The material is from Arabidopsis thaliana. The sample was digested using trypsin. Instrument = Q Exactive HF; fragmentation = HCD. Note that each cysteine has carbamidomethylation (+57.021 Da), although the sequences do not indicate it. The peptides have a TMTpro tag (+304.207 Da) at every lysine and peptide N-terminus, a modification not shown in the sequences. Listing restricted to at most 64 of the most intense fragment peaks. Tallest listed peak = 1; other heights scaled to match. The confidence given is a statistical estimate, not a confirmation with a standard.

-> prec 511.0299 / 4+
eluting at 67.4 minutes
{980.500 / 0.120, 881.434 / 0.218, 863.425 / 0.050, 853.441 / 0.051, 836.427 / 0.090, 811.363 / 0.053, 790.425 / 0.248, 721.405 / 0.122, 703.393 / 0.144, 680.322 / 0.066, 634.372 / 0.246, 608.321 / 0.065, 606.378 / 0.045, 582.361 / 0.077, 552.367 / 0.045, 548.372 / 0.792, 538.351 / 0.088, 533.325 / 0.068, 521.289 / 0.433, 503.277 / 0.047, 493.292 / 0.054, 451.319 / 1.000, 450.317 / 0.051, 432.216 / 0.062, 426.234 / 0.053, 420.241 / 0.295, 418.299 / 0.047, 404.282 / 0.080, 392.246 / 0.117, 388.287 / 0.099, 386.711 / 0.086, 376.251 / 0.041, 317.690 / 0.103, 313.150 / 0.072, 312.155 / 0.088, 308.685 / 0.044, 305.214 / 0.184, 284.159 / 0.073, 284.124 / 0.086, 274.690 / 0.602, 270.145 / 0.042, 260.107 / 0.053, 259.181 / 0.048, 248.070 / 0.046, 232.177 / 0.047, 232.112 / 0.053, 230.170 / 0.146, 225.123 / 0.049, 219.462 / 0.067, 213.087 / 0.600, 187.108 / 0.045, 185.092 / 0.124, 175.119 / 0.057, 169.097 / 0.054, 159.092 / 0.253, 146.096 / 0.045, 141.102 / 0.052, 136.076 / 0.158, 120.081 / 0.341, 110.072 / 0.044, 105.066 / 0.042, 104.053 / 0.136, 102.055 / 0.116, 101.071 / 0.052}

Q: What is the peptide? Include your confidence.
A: {"DTLSCVMAPDVPK": 0.99}

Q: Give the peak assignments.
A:
| m/z | ion |
|---|---|
| 104.053 | Imm-M |
| 141.102 | int. AP-28 |
| 169.097 | int. AP |
| 185.092 | int. PD-28 |
| 213.087 | int. PD |
| 232.112 | int. CV-28 |
| 248.070 | int. SC |
| 260.107 | int. CV |
| 274.690 | y2^2 |
| 284.124 | int. APD |
| 305.214 | intact tag |
| 312.155 | int. PDV |
| 392.246 | a1 |
| 420.241 | b1 |
| 451.319 | y1 |
| 493.292 | a2 |
| 503.277 | b2-18 |
| 521.289 | b2 |
| 548.372 | y2 |
| 606.378 | a3 |
| 634.372 | b3 |
| 703.393 | b4-18 |
| 721.405 | b4 |
| 853.441 | a5 |
| 863.425 | b5-18 |
| 881.434 | b5 |
| 980.500 | b6 |

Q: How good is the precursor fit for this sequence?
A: The expected m/z is 511.0293, making the error +1.2 ppm.

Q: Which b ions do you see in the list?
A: b1, b2, b3, b4, b5 and b6.

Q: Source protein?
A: Probable 2-oxoacid dependent dioxygenase (GSL-OH, Q9SKK4), residues 147 to 159 (shared; other genes: 2).